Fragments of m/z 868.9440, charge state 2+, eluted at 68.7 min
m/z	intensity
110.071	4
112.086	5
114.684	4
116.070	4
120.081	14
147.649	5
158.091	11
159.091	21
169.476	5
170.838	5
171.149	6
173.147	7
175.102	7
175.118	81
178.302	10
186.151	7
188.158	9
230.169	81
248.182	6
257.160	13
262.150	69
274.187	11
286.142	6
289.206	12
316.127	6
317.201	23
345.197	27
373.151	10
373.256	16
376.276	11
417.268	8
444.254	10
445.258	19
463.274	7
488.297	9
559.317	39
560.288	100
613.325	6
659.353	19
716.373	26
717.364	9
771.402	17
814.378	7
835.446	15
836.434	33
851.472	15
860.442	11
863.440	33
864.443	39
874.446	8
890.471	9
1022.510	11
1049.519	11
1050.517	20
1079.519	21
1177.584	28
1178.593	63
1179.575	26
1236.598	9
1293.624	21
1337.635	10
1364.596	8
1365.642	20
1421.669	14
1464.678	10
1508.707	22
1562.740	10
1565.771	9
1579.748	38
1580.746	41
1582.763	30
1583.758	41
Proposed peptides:
* [TMT6plex]-SQDVGFWEGEVVR, confident
Elemental formula: C75[13C]4H118N19[15N]O24
Calculated mass: 1735.8732 Da
Matched intensity: 43%
Backbone bonds with an ion: 11 of 12
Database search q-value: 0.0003
Taxon: Mus musculus
Precursor neutral mass: 1735.873 Da
Order taken from the database: G9-E10
Annotated peaks: 175.12 = y1 +R, 274.19 = y2 +V, 373.26 = y3 +V, 559.32 = y5 +GE, 874.45 = y7 +WE, 1177.58 = y10 +VGF, 317.20 = b1 +[TMT6plex]-S, 445.26 = b2 +Q, 560.29 = b3 +D, 659.35 = b4 +V, 716.37 = b5 +G, 863.44 = b6 +F, 1049.52 = b7 +W, 158.09 = y1-NH3, 257.16 = y2-NH3, 289.21 = a1, 417.27 = a2, 835.45 = a6, 373.15 = int. WEG, 112.09 = immonium R-NH3, 120.08 = immonium F, 159.09 = immonium W, 230.17 = intact tag

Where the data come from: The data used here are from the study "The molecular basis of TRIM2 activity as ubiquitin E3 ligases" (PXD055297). Species in the dataset: Homo sapiens and Mus musculus. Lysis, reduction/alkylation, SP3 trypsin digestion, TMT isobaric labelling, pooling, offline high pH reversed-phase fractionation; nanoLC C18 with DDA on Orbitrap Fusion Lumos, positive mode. Experimental condition: method: TMT isobaric labelling, high pH reversed-phase fractionation, nanoLC-MS/MS DDA; fraction: fraction 7. Cleavage enzyme: trypsin. Frag. method: HCD.